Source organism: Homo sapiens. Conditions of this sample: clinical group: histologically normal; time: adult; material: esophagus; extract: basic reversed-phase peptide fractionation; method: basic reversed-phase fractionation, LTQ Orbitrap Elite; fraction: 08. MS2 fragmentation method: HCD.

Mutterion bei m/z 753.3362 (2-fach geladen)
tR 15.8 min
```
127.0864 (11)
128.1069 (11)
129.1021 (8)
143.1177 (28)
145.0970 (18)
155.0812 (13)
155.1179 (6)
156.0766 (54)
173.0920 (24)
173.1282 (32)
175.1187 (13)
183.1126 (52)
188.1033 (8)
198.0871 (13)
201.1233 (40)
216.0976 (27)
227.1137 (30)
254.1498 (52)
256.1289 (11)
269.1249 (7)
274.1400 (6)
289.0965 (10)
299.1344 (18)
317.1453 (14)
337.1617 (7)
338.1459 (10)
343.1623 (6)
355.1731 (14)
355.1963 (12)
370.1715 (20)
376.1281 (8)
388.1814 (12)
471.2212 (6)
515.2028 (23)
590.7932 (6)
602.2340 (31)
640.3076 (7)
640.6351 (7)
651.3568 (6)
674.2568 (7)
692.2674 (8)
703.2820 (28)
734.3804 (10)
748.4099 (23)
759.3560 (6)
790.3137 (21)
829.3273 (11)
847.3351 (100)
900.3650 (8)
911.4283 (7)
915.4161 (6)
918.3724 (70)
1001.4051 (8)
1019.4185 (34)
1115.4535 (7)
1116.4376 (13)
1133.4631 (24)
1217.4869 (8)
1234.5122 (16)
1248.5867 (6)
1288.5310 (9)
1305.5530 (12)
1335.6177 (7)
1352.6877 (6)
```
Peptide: VTATNTAGSTSC[Carbamidomethyl]QAH
Reliability: 0.99
Modifications: carbamidomethylation on C12
Molecular formula: C58H96N20O25S
Monoisotopic mass: 1504.6576 Da
Intensity explained: 80%
Backbone bonds with an ion: 13 of 14
Protein: Titin (TTN, Q8WZ42)
Location: 32795-32809
Precursor neutral mass: 1504.658 Da
Peaks accounted for:
- y8, 847.3351
- y9, 918.3724
- y1, 156.0766
- b2-H2O, 183.1126
- b3-H2O, 254.1498
- b2, 201.1233
- y10, 1019.4185
- a2, 173.1282
- y5, 602.2340
- y2, 227.1137
- y6, 703.2820
- internal TN, 216.0976
- y11, 1133.4631
- internal TA, 173.0920
- y4, 515.2028
- y7, 790.3137
- internal TNT-H2O, 299.1344
- internal TA-CO, 145.0970
- y12, 1234.5122
- internal TNT, 317.1453
- y3, 355.1731
- y11-NH3, 1116.4376
- internal TA-H2O, 155.0812
- internal TN-H2O, 198.0871
- b4-H2O, 355.1963
- internal TATN, 388.1814
- y13, 1305.5530
- y8-H2O, 829.3273
- internal TAT-H2O, 256.1289
- y3-NH3, 338.1459
- internal C[Carbamidomethyl]Q, 289.0965
- y13-NH3, 1288.5310
- y12-NH3, 1217.4869
- internal TN-CO, 188.1033
- y10-H2O, 1001.4051
- y9-H2O, 900.3650
- internal SC[Carbamidomethyl]Q, 376.1281
- y3-H2O, 337.1617
- y11-H2O, 1115.4535
- internal TAT, 274.1400